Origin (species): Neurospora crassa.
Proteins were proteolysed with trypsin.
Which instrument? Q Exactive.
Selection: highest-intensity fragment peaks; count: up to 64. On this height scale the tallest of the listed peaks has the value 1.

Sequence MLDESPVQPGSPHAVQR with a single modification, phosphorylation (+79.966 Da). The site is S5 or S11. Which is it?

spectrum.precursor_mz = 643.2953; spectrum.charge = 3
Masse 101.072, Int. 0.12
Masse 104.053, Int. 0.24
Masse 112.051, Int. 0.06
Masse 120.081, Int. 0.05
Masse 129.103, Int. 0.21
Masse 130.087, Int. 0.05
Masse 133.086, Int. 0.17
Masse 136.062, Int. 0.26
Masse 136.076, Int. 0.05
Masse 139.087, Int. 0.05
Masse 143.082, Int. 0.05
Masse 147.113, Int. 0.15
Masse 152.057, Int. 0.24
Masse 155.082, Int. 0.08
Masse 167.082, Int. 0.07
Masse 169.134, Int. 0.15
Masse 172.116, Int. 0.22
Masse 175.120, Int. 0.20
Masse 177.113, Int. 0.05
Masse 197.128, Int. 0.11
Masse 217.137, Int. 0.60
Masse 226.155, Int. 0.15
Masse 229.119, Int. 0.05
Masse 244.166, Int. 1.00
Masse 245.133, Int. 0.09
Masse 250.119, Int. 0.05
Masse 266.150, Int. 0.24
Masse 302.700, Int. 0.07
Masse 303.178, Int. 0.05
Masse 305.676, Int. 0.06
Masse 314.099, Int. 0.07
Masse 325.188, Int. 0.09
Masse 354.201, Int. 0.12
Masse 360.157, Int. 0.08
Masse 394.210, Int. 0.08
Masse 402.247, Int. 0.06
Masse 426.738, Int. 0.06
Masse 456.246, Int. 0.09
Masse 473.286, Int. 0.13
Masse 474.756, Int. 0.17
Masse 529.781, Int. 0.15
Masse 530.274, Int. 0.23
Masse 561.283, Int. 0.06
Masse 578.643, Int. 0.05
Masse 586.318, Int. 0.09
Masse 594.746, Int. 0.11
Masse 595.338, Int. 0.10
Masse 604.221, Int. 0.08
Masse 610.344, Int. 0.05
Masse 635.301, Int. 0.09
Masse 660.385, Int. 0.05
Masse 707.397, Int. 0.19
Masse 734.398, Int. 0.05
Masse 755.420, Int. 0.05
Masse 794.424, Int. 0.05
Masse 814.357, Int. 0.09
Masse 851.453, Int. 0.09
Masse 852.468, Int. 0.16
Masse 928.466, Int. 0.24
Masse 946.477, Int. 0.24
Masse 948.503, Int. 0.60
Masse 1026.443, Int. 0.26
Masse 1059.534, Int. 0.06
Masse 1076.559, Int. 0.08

Modification site S5, peptide MLDES[Phospho]PVQPGSPHAVQR. A modification at S5 accounts for y9²⁺ at 474.756, y8 at 851.453 and y9 at 948.503, whereas one at S11 does not.

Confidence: very strong, 99%
Explained peaks: y1 175.120; y2 303.178; y3 402.247; y4 473.286; y5 610.344; y5²⁺ 305.676; y6 707.397; y6²⁺ 354.201; y7 794.424; y8 851.453; y9 948.503; y9²⁺ 474.756; y10 1076.559; b2 245.133; b3 360.157; y10-NH3 1059.534; y10-H2O²⁺ 529.781; y10-NH3²⁺ 530.274; a2 217.137; internal-PVQ 325.188; immonium Q 101.072; immonium M 104.053